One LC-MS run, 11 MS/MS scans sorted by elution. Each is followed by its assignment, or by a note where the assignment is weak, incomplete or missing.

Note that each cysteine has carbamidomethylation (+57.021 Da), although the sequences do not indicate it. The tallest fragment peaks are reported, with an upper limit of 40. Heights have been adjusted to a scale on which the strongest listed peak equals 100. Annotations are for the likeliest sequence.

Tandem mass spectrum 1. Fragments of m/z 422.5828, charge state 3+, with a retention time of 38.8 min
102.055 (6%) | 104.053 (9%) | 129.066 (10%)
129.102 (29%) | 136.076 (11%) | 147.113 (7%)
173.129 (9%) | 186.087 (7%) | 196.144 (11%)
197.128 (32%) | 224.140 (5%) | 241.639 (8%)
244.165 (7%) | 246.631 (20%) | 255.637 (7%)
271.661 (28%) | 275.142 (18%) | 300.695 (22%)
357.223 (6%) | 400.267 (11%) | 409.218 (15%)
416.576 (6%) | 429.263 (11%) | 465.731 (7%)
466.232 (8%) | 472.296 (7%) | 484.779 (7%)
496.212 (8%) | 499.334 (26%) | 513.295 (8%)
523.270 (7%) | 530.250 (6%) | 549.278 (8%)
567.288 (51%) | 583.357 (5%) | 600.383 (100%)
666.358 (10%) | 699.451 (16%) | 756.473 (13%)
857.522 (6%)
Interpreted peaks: y5 at 567.288; y1-H2O at 129.102; y4-H2O++ at 246.631; y5-H2O++ at 275.142; y5-H2O at 549.278; y2 at 244.165; y4++ at 255.637; y1 at 147.113; precursor-H2O+++ at 416.576; immonium E at 102.055
Assignment: LKDKTLGEHPK
Posterior probability: 0.90
Matched intensity: 27% | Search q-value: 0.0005 | Order taken from the database: L1-L6, E8-H9

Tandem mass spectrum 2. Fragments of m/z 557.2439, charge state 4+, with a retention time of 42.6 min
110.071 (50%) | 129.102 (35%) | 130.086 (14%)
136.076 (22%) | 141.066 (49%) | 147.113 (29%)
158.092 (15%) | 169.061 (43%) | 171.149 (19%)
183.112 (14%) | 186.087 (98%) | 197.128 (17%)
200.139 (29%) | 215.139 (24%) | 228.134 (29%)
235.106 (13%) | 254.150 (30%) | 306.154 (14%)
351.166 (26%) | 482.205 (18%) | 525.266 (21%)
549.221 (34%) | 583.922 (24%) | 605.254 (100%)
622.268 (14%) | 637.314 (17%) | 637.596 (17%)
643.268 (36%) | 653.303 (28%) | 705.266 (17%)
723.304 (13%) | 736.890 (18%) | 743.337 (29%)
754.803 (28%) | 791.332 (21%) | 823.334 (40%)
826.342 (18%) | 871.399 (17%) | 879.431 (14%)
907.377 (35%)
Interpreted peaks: y16+++ at 605.254; b2 at 186.087; immonium H at 110.071; b2-NH3 at 169.061; y14++ at 823.334; y17+++ at 643.268; y16++ at 907.377; y1-H2O at 129.102; y14+++ at 549.221; y1 at 147.113; y2-H2O at 200.139; int(NI) at 228.134; y13++ at 754.803; y14-CH4SO++ at 791.332; y7 at 826.342; y8++ at 482.205; y12++ at 705.266; a2 at 158.092; int(PAH) at 306.154; y1-NH3 at 130.086
Assignment: ANINPAHVDSEDHM[Oxidation]ESNMAK
Posterior probability: 0.55
Alternatives: ANINPAHVDSEDHMESNM[Oxidation]AK - 0.35
Localization is not certain.
Source protein: Elongation factor Ts (tsf, A0A415MTS2)

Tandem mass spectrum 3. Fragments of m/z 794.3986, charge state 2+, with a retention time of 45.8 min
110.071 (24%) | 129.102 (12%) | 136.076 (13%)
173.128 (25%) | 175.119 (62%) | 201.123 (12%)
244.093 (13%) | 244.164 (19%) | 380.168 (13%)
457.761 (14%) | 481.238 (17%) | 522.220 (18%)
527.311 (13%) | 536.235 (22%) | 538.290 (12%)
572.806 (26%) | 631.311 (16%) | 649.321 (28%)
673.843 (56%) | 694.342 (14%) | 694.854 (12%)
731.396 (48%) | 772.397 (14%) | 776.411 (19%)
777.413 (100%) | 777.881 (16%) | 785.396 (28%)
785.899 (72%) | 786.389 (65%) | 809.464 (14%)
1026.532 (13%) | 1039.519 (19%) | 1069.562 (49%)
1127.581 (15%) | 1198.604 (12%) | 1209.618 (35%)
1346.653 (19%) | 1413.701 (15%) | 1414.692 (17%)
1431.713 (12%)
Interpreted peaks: precursor-NH3++ at 785.899; y1 at 175.119; precursor-H2O++ at 785.396; immonium H at 110.071; b13 isotope at 1414.692; b13 at 1413.701; y7 at 809.464; b3 at 380.168
Assignment: NQHGINDGVEVLHR
Posterior probability: 0.60
Alternatives: other - 0.40

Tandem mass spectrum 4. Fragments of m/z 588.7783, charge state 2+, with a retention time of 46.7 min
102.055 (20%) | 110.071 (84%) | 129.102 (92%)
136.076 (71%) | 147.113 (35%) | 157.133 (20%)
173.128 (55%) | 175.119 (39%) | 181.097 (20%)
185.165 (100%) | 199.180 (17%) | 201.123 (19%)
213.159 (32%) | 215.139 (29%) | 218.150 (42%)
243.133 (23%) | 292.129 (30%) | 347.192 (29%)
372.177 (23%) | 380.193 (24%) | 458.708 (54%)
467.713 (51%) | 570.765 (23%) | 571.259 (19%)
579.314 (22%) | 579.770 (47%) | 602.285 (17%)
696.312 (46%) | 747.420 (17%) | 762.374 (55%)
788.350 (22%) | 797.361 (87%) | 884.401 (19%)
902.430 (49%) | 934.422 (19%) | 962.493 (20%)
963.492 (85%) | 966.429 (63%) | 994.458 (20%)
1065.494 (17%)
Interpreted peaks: y7 at 797.361; immonium H at 110.071; y8-H2O++ at 458.708; y8++ at 467.713; precursor-H2O++ at 579.770; y6 at 696.312; y1 at 175.119; a2 at 215.139; b3 at 380.193; b2 at 243.133; a1 at 102.055; y8 at 934.422
Assignment: ELHTFEGMGR
Posterior probability: 0.90
Matched intensity: 34% | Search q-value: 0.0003 | Order taken from the database: E1-L2, F5-G9

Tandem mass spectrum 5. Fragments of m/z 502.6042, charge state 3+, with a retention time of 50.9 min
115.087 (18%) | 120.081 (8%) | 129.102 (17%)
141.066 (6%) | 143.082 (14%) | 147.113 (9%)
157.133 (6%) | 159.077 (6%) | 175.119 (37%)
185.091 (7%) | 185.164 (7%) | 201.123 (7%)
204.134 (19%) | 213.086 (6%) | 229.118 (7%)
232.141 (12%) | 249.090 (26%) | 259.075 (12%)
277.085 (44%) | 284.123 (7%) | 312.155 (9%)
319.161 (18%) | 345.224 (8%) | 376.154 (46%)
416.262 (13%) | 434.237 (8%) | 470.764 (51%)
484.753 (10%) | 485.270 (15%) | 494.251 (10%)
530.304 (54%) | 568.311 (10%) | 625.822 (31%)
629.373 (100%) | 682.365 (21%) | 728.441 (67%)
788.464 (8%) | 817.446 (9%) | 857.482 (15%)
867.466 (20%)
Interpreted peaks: y1 at 175.119; y10++ at 625.822; y11++ at 682.365; a2 at 115.087; b2 at 143.082; y9++ at 568.311; immonium F at 120.081; y6 at 788.464
Assignment: AALDEAFEIKKDR
Posterior probability: 0.90
Matched intensity: 19% | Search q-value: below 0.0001 | Source protein: N-succinylornithine carbamoyltransferase (argF', A0A139KUE5) | Order taken from the database: E5-F7, E8-D12
Probable second peptide in the scan: M[Oxidation]EVVNALGR (2+, m/z 502.76): y2 at 232.141; b2 at 277.085; y3 at 345.224; b3 at 376.154; y4 at 416.262; y5 at 530.304; y6 at 629.373; y7 at 728.441; y8 at 857.482

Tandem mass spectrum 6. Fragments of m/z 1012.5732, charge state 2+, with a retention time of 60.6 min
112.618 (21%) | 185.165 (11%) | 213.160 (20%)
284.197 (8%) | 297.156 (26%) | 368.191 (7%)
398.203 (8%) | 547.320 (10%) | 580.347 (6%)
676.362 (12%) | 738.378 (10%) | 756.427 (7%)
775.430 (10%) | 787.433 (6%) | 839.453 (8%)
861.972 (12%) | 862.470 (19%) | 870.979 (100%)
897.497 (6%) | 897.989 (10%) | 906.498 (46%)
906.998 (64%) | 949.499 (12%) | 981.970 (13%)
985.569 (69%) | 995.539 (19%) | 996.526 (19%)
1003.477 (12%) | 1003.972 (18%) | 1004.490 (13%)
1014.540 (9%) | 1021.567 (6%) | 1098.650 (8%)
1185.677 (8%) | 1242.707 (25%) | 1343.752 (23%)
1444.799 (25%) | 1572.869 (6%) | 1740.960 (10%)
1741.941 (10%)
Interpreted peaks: y17++ at 870.979; y9 at 985.569; y18++ isotope at 906.998; y18++ at 906.498; int(PAQ) at 297.156; y14 at 1444.799; y12 at 1242.707; y13 at 1343.752; b2 at 213.160; y17-NH3++ at 862.470; y17-H2O++ at 861.972; y6 at 676.362; a2 at 185.165; y5 at 547.320; y18-NH3++ at 897.989; y7 at 775.430; y17 at 1740.960; b3 at 284.197; y10 at 1098.650; int(PAQT) at 398.203; y11 at 1185.677; b9 at 839.453; int(APAQ) at 368.191; b6 at 580.347; y18-H2O++ at 897.497; b11-H2O at 1021.567; y15 at 1572.869
Assignment: IVAPAQTTGSIPIVESANKK
Posterior probability: 0.99
Matched intensity: 77% | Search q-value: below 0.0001 | Source protein: Spermidine/putrescine import ATP-binding protein PotA (potA, A0A4Q5HDB6) | Order taken from the database: I1-V2, P4-A5, P12-I13, S16-K20

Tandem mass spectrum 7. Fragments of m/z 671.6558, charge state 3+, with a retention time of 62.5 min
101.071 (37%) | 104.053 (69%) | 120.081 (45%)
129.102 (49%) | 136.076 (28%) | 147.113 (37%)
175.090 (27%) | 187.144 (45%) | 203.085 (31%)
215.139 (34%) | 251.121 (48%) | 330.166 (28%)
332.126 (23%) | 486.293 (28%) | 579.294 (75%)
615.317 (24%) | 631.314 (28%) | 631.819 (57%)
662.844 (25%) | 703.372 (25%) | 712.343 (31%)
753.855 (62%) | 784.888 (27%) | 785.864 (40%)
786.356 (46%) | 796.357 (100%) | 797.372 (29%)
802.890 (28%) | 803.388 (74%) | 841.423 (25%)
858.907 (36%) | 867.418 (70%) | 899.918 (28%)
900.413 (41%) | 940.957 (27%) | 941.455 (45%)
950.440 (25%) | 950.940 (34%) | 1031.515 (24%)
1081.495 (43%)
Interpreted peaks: immonium M at 104.053; y1-H2O at 129.102; immonium F at 120.081; a2 at 187.144; y15++ isotope at 900.413; y13++ at 785.864; immonium Q at 101.071; y1 at 147.113; y16++ isotope at 950.940; b2 at 215.139; y12++ at 712.343; b3 at 330.166; y15++ at 899.918; y16++ at 950.440
Assignment: ITDIM[Oxidation]FNGTDEDLRQTK
Posterior probability: 0.90
Matched intensity: 34% | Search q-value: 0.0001 | Order taken from the database: F6-T16

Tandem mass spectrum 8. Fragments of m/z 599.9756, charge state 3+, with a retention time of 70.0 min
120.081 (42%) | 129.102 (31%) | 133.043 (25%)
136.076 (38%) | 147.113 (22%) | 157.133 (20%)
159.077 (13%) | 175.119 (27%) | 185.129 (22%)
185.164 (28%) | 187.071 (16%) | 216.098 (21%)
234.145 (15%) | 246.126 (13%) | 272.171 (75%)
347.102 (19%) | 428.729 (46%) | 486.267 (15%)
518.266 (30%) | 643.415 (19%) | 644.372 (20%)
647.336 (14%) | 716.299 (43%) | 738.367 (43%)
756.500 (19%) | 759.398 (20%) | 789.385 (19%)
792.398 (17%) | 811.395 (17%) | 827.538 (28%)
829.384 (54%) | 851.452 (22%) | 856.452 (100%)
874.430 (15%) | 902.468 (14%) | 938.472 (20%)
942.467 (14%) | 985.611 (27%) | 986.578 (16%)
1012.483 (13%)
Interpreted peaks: y7 at 856.452; b7 at 829.384; y7++ at 428.729; b6 at 716.299; immonium Y at 136.076; y1 at 175.119; y5 at 644.372; y6 at 759.398; b8 at 942.467
Assignment: HYQTGELIPDELVQR
Posterior probability: 0.90
Matched intensity: 34% | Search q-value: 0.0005 | Order taken from the database: H1-E6, E11-Q14

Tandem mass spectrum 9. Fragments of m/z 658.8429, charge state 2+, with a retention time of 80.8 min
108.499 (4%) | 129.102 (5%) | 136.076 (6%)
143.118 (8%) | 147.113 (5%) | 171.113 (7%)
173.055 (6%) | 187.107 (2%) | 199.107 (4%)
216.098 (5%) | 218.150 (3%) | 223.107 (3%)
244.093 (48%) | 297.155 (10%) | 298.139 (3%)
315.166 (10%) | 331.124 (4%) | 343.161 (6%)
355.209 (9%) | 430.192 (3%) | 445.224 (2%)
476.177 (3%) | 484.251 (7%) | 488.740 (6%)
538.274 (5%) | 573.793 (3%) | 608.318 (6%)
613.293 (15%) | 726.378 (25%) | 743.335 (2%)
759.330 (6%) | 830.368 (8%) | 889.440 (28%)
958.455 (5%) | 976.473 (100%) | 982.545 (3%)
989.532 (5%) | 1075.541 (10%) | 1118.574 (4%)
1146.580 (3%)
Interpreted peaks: a2 at 171.113; y11++ at 608.318; y1 at 147.113; y9 at 989.532; y1-H2O at 129.102; b2 at 199.107; y10 at 1118.574
Assignment: TPEGAMLEELVK
Posterior probability: 0.90
Matched intensity: 9% | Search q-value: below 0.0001 | Order taken from the database: G4-V11

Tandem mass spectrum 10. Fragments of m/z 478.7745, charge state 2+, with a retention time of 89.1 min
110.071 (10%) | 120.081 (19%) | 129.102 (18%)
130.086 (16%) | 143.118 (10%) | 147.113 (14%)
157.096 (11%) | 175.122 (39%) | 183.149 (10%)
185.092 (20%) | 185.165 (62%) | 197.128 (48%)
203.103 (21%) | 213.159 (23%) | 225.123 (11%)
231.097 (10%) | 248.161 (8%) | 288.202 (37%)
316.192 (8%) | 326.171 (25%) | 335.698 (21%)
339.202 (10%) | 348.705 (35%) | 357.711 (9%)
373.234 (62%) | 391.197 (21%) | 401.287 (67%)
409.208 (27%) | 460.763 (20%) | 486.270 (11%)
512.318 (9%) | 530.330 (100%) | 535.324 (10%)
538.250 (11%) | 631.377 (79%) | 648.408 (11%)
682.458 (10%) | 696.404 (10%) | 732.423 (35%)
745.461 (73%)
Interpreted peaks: y4 at 530.330; y5 at 631.377; y3 at 401.287; a2 at 197.128; y1 at 175.122; y2 at 288.202; y6 at 732.423; b4-H2O at 409.208; b3 at 326.171; int(TT) at 203.103; int(TT-H2O) at 185.092; b2 at 225.123; b5-H2O at 538.250; int(TE) at 231.097; y4-H2O at 512.318; y6-H2O++ at 357.711; y5++ at 316.192
Assignment: [Gln->pyro-Glu]-QITTELLR
Posterior probability: 0.99
Matched intensity: 53% | Order taken from the database: Q1-I2

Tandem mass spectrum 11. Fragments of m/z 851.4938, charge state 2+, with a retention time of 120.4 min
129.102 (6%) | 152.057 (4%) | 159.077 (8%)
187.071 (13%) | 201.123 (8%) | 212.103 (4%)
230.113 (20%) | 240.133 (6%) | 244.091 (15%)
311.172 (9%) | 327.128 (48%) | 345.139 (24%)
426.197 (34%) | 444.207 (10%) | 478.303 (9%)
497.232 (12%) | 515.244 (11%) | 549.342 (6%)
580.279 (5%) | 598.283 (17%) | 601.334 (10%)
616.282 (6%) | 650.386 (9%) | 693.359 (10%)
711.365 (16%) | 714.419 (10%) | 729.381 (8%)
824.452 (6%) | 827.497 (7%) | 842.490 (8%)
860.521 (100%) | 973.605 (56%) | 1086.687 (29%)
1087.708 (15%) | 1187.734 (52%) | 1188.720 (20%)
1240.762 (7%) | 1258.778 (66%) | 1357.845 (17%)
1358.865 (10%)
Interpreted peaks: y8 at 860.521; y12 at 1258.778; y9 at 973.605; y11 at 1187.734; b4-H2O at 327.128; b5-H2O at 426.197; y10 at 1086.687; b4 at 345.139; int(AGT) at 230.113; y13 at 1357.845; b7-H2O at 598.283; b8-H2O at 711.365; b3 at 244.091; b2 at 187.071; b6-H2O at 497.232; b6 at 515.244; int(PLTAFA) at 601.334; b5 at 444.207; y6 at 650.386; y4 at 478.303; b8 at 729.381; int(TV) at 201.123; a2 at 159.077; precursor-H2O++ at 842.490; y12-H2O at 1240.762; b9-H2O at 824.452; y1-H2O at 129.102; y5 at 549.342; int(AGT-H2O) at 212.103
Assignment: DAGTVATLLPLTAFALK
Posterior probability: 0.99
Matched intensity: 86% | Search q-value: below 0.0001 | Source protein: Imidazolonepropionase (hutI, A0A6N2RDH4) | Order taken from the database: D1-A2, P10-L11, F14-K17

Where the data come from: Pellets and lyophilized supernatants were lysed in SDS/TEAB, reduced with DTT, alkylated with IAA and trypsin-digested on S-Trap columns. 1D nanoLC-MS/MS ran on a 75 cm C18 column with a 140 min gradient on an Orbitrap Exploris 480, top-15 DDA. Protein cleavage by trypsin. These are HCD spectra acquired on Orbitrap Exploris 480.